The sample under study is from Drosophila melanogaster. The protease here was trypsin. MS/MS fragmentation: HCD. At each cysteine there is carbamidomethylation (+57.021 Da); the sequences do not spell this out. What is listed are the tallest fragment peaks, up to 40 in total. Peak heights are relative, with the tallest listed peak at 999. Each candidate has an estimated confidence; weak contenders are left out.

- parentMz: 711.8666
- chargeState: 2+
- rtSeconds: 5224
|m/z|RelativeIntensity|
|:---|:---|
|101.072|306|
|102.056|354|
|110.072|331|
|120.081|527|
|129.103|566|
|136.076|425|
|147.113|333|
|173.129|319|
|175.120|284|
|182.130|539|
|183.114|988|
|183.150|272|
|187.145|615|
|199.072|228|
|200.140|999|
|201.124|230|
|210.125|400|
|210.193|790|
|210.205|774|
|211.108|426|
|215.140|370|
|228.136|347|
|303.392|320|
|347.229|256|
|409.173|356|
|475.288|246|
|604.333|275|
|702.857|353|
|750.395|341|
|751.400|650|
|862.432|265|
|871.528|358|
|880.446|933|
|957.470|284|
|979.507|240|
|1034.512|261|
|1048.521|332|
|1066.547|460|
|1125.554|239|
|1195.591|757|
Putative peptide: QVESVEFEQSLK (confidence 90%)
Formula: C62H99N15O23 | Calculated monoisotopic mass: 1421.7038 Da | Neutral mass: 1421.719 Da | Order not fixed by the main ion series: Q1-V2, S10-L11
Peak assignments: 101.072 [a1]; 102.056 [Imm-E]; 120.081 [Imm-F]; 129.103 [y1-H2O]; 147.113 [y1]; 173.129 [int SL-CO]; 183.114 [int SL-H2O]; 200.140 [a2]; 201.124 [int SL]; 210.125 [b2-H2O]; 211.108 [b2-NH3]; 228.136 [b2]; 347.229 [y3]; 475.288 [y4]; 604.333 [y5]; 702.857 [prec-H2O++]; 751.400 [y6]; 862.432 [y7-H2O]; 880.446 [y7]; 979.507 [y8]; 1066.547 [y9]; 1195.591 [y10]